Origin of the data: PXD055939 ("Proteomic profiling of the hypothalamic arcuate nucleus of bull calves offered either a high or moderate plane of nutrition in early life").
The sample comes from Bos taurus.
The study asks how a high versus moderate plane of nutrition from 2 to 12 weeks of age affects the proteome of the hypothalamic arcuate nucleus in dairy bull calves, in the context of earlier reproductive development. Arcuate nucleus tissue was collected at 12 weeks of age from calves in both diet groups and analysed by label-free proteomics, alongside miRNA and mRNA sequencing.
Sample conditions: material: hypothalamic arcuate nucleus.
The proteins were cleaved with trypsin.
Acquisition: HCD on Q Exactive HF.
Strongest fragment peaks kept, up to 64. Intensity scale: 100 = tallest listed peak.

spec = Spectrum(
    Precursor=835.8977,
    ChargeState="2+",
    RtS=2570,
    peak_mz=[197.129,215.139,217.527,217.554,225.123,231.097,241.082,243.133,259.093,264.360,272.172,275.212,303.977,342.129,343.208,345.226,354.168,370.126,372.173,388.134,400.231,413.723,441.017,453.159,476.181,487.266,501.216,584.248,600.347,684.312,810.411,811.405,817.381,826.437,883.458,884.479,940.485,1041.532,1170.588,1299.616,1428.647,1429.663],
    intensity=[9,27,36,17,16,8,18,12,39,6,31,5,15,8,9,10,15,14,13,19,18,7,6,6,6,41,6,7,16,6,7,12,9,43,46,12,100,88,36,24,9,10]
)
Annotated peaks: {"272.17": "y2 +PR", "343.21": "y3 +A", "400.23": "y4 +G", "487.27": "y5 +S", "600.35": "y6 +L", "826.44": "y8 +PE", "413.72": "y8++", "883.46": "y9 +G", "940.49": "y10 +G", "1041.53": "y11 +T", "1170.59": "y12 +E", "1299.62": "y13 +E", "1428.65": "y14 +E", "243.13": "b2 +EI", "372.17": "b3 +E", "501.22": "b4 +E", "225.12": "b2-H2O", "354.17": "b3-H2O", "215.14": "a2", "231.10": "internal ET", "241.08": "internal EE-H2O", "259.09": "internal EE", "370.13": "internal EEE-H2O", "388.13": "internal EEE"}
Matches:
1) EIEEETGGPELSGAPR (prob. 0.99)
Mods: none
Formula: C69H111N19O29
Backbone bonds with an ion: 12 of 15
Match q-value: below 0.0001
From protein: Brevican core protein (BCAN, Q28062)
Residues: 565-580
Organism: Bos taurus
Precursor neutral mass: 1669.781 Da
Order taken from the database: E1-I2, P9-E10, P15-R16